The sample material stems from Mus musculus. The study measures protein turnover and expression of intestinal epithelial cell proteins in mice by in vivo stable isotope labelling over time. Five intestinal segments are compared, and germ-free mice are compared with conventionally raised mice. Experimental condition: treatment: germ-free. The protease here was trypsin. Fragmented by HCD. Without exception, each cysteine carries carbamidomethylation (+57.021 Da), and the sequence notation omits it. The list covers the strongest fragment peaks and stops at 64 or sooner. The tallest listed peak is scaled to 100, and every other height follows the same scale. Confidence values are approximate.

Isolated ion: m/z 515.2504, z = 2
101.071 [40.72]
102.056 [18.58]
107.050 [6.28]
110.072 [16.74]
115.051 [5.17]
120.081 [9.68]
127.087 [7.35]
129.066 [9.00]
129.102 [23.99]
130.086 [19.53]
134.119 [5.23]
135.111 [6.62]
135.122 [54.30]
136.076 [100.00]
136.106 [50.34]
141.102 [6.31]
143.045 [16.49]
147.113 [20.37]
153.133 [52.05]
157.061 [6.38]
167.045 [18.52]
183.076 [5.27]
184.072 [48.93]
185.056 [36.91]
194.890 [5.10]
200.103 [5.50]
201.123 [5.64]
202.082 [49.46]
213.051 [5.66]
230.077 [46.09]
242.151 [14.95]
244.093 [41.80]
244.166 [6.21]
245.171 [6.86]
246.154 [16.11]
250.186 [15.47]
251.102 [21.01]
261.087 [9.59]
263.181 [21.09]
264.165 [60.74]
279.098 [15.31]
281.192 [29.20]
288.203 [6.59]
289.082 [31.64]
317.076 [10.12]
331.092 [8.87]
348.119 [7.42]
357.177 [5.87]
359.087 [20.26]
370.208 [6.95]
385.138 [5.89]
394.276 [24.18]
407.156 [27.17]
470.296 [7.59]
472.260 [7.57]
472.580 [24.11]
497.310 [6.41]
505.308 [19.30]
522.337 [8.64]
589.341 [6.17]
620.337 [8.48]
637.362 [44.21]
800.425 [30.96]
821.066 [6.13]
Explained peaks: 153.13 -> y1, 281.19 -> y2, 394.28 -> y3, 522.34 -> y4, 637.36 -> y5, 800.43 -> y6, 230.08 -> b2, 135.12 -> y1-H2O, 136.11 -> y1-NH3, 263.18 -> y2-H2O, 264.17 -> y2-NH3, 505.31 -> y4-NH3, 620.34 -> y5-NH3, 213.05 -> b2-NH3, 202.08 -> a2, 242.15 -> internal QL, 244.09 -> internal DQ, 251.10 -> internal DY-CO, 279.10 -> internal DY, 357.18 -> internal DQL, 370.21 -> internal QLQ, 407.16 -> internal YDQ, 101.07 -> imm(Q), 136.08 -> imm(Y)
Proposed peptides:
* NDYDQLQK(+6) (0.99)
Modifications: a heavy SILAC label on K8
Molecular formula: C37[13C]6H66N12O17
Precursor error: -0.7 ppm
Share of listed intensity explained: 61%
Bond coverage: 6 of 7
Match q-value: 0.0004
Source protein: Desmoplakin (Dsp, E9Q557)
Residues: 1149-1156
Taxon: Mus musculus
Order taken from the database: N1-D2